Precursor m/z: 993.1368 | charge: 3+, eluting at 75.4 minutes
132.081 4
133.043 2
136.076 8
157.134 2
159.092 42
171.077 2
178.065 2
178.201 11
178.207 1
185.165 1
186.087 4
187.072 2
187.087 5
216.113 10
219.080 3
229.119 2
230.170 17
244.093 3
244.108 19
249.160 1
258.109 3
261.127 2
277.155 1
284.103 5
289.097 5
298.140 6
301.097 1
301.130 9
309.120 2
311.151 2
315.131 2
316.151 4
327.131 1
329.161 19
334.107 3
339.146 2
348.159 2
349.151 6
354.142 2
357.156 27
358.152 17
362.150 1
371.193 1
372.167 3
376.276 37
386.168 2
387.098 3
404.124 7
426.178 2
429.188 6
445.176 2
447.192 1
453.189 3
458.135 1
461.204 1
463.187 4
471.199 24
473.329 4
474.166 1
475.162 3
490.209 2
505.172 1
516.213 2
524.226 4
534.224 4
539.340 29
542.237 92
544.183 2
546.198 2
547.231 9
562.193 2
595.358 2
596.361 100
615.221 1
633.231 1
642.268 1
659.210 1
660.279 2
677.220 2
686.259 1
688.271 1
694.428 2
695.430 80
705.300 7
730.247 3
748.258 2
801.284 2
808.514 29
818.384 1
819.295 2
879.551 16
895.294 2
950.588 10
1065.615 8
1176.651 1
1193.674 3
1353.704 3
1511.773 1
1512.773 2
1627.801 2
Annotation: y1 376.28, y2 539.34, y3 596.36, y4 695.43, y5 808.51, y6 879.55, y7 950.59, y8 1065.62, y9 1193.67, y10 1353.70, y12 1511.77, b2 171.08, b3 357.16, b4 471.20, b5 542.24, b6 705.30, b7 818.38, y9-NH3 1176.65, b3-H2O 339.15, b4-H2O 453.19, b5-H2O 524.23, b6-NH3 688.27, a3 329.16, internal NA 186.09, internal AD 187.07, internal GW-CO 216.11, internal M[Oxidation]A 219.08, internal ID 229.12, internal QD 244.09, internal GW 244.11, internal YI-CO 249.16, internal DAA 258.11, internal LM[Oxidation] 261.13, internal YI 277.16, internal C[Carbamidomethyl]Q 289.10, internal IDS-H2O 298.14, internal WN 301.13, internal QDA 315.13, internal IDS 316.15, internal M[Oxidation]AD 334.11, internal SLM[Oxidation] 348.16, internal NAY 349.15, internal GWN 358.15, internal DAAI 371.19, internal WNA 372.17, internal QDAA 386.17, internal C[Carbamidomethyl]QD 404.12, internal GWNA 429.19, internal LM[Oxidation]AD 447.19, internal DSLM[Oxidation] 463.19, internal C[Carbamidomethyl]QDA 475.16, internal TC[Carbamidomethyl]QD 505.17, immonium C(cam) 133.04, immonium Y 136.08, immonium W 159.09, tag ion 230.17, y12 M+1 1512.77
Peptide: [Acetyl]-AGWNAYIDSLM[Oxidation]ADGTC[Carbamidomethyl]QDAAIVGYK[TMT6plex] (very high, 99%)
Mass error: +1.7 ppm
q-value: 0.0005
From protein: Profilin-1 (Pfn1, P62962)
Precursor neutral mass: 2976.389 Da
Order taken from the database: A1-G2, D8-D13, G14-T15

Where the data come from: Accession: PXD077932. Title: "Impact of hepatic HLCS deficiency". The sample under study is from Mus musculus. Enzyme used for proteolysis: trypsin. Acquisition: HCD on Orbitrap Fusion Lumos.